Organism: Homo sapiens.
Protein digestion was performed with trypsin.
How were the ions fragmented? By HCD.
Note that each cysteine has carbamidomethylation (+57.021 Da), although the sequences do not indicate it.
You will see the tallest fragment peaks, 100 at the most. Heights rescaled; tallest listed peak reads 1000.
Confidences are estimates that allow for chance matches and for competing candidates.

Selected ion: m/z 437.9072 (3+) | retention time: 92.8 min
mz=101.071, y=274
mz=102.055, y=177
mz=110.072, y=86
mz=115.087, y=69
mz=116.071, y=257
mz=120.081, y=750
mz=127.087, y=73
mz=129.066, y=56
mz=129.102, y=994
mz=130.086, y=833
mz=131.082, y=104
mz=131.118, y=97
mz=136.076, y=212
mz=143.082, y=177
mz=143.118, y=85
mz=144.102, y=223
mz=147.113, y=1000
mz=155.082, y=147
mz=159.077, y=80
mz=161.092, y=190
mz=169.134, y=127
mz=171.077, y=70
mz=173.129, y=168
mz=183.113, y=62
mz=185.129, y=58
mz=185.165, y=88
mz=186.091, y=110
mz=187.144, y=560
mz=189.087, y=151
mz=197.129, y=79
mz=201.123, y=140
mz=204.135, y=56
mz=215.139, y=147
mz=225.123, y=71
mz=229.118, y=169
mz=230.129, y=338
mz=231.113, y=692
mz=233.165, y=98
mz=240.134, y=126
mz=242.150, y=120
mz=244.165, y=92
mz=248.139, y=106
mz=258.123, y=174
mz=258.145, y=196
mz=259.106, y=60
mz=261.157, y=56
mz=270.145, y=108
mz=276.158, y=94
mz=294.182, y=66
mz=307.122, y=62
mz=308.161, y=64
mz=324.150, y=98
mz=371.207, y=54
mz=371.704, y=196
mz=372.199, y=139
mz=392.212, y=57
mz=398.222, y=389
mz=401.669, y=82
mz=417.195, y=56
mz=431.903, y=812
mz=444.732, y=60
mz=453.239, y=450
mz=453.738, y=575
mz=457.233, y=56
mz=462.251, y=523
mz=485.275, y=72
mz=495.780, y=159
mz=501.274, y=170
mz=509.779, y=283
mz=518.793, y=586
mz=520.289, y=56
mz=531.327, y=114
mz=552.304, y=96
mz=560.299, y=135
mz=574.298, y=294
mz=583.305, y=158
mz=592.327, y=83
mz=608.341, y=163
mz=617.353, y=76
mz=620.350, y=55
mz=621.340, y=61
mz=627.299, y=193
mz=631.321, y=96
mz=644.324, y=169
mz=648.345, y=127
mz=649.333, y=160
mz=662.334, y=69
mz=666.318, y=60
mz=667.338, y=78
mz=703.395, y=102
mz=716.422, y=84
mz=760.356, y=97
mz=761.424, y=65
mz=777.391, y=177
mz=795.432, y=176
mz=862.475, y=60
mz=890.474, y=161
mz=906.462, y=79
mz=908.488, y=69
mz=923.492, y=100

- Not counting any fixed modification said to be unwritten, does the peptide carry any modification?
  Modifications to report: none.

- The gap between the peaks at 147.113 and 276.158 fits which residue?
  Gap of 129.045 observed, consistent with residue mass 129.043 for glutamate (E).

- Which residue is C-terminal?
  Lysine [K].

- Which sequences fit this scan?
  QFLQSRYLEK (confidence 99%)

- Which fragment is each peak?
  101.071 -> a1, 102.055 -> imm. E, 120.081 -> imm. F, 129.102 -> y1-H2O, 130.086 -> y1-NH3, 136.076 -> imm. Y, 147.113 -> y1, 242.150 -> int(LQ), 248.139 -> a2, 258.123 -> b2-H2O, 258.145 -> y2-H2O, 259.106 -> b2-NH3, 276.158 -> y2, 371.207 -> b3-H2O, 371.704 -> b6-H2O++, 372.199 -> int(QSR), 398.222 -> y6++, 431.903 -> parent-H2O+++, 453.239 -> b7-H2O++, 453.738 -> y7-NH3++, 462.251 -> y7++, 509.779 -> b8-H2O++, 518.793 -> y8++, 520.289 -> int(SRYL), 552.304 -> y4, 574.298 -> b9-H2O++, 583.305 -> b9++, 592.327 -> y9++, 795.432 -> y6

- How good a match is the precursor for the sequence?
  The m/z calculates to 437.9067, so the error is +1.1 ppm.

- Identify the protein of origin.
  Signal transducer and activator of transcription 3 (STAT3, P40763), residues 88 to 97.

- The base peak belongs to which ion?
  The peak at m/z 147.113 belongs to y1, i.e. the last residue (K), charge 1+.